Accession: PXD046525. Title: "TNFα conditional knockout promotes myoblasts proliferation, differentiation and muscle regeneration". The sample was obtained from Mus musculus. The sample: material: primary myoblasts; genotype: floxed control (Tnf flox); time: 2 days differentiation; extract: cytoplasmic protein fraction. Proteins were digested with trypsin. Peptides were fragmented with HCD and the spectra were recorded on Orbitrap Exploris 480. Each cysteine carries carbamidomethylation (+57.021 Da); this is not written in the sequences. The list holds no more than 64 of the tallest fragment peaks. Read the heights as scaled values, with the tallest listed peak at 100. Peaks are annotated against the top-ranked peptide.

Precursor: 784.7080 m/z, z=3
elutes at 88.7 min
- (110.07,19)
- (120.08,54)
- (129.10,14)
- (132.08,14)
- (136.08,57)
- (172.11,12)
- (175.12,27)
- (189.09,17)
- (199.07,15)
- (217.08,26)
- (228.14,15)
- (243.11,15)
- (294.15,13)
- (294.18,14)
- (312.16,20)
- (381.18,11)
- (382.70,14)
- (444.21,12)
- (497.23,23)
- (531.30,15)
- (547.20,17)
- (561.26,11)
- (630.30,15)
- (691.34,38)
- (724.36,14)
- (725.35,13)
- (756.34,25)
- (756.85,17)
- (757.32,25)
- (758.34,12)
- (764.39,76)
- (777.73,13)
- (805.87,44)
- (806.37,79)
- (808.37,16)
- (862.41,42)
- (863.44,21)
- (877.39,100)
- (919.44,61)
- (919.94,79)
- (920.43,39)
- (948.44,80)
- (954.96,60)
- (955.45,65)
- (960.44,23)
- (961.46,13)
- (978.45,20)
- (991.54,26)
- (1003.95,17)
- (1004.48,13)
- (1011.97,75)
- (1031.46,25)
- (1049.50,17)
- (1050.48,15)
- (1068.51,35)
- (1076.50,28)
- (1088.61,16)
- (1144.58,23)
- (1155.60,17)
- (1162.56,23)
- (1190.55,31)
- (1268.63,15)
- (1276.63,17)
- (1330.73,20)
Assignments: y_1 = 175.12, y_4 = 531.30, y_5 = 691.34, y_6 = 806.37, y_7 = 877.39, y_8 = 948.44, y_9 = 1076.50, y_10 = 1190.55, y_13(2+) = 756.34, y_14(2+) = 805.87, y_15(2+) = 862.41, y_16(2+) = 919.44, y_17(2+) = 954.96, y_18(2+) = 1011.97, y_19(2+) = 1068.51, b_2 = 217.08, b_4 = 444.21, b_9 = 978.45, b_10 = 1049.50, b_11 = 1162.56, b_12 = 1276.63, b_2-H2O = 199.07, b_3-H2O = 312.16, b_5-H2O = 497.23, b_7-H2O = 724.36, b_7-NH3 = 725.35, b_9-H2O = 960.44, b_10-H2O = 1031.46, b_11-H2O = 1144.58, a_2 = 189.09, int. LN = 228.14, int. NQ = 243.11, y_16(2+) iso1 = 919.94
Top hit: ESLNANIVDAINQAADCWGIR with a sodium ion in place of a proton (+21.982 Da) (unlocalised)
Match probability: 90%
Runners-up: none
Precursor neutral mass: 2351.102 Da